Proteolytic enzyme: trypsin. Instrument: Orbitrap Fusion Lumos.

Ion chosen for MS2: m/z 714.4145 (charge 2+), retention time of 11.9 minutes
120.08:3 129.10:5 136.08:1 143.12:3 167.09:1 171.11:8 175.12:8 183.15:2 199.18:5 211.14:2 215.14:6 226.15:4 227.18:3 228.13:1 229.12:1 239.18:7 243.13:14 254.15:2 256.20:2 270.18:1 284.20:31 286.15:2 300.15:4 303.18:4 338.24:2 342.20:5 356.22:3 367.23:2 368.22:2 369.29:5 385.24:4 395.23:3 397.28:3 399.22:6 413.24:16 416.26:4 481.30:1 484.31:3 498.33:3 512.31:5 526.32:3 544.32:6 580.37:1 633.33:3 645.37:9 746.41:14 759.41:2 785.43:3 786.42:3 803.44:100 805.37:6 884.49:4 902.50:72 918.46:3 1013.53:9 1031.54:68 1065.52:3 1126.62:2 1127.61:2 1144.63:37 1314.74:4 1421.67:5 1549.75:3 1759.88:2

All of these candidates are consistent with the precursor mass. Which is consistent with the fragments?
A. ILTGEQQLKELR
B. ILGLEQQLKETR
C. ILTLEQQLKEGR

B = ILGLEQQLKETR. b and y ions that find a matching peak: 4 for A, 10 for B and 3 for C.

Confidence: 99%
Fragment matches:
143.12 → int LG-28
171.11 → int LG
175.12 → y1
199.18 → a2
215.14 → int LE-28
227.18 → b2
243.13 → int LE
256.20 → a3
284.20 → b3
300.15 → int GLE
369.29 → a4
397.28 → b4
413.24 → int LGLE
498.33 → a5
512.31 → b9^2+
526.32 → b5
884.49 → y7-18
902.50 → y7
1013.53 → y8-18
1031.54 → y8
1126.62 → y9-18
1127.61 → y9-17
1144.63 → y9
1314.74 → y11